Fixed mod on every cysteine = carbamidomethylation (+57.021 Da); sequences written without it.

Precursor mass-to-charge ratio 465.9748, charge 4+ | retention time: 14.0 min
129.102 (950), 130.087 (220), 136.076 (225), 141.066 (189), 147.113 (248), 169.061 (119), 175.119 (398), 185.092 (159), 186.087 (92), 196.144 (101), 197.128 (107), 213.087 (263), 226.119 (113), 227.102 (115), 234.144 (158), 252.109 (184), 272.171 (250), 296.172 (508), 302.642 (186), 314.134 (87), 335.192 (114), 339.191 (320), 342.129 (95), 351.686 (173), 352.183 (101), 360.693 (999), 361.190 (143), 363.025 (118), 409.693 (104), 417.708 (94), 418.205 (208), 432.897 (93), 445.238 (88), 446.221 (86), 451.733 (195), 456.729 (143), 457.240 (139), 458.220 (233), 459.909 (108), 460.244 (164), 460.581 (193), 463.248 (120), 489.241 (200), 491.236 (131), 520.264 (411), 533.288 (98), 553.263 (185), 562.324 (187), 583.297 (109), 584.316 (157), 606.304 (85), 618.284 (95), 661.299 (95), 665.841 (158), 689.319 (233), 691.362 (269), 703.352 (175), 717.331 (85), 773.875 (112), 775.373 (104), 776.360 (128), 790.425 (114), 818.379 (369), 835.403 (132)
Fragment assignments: y1 +R (175.119), y5 (583.297), y7++ +YR (451.733), y8++ +H (520.264), y9++ +K (584.316), y10++ +Y (665.841), y12++ +SE (773.875), b2 +AN (186.087), b2-NH3 (169.061), imm Y (136.076)
Assignment: ANESEYKHYRPHSSR
Confidence: 99%
Modified residues: none
Molecular formula: C79H117N27O26
Theoretical neutral mass: 1859.8663 Da
Precursor mass error: +2.0 ppm
Share of listed intensity explained: 16%
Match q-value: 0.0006
Taxon: Echinococcus multilocularis
Order not shown by the fragments: A1-N2, S4-E5, Y9-R10, P11-S14

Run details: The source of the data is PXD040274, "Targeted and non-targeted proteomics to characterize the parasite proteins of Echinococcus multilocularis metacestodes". Organism: Echinococcus multilocularis. Sample details: material: metacestode vesicle tissue; method: nanoLC C18, Q Exactive, data-dependent label-free. Peptides were generated by digestion with trypsin. The peptide ions were fragmented by HCD.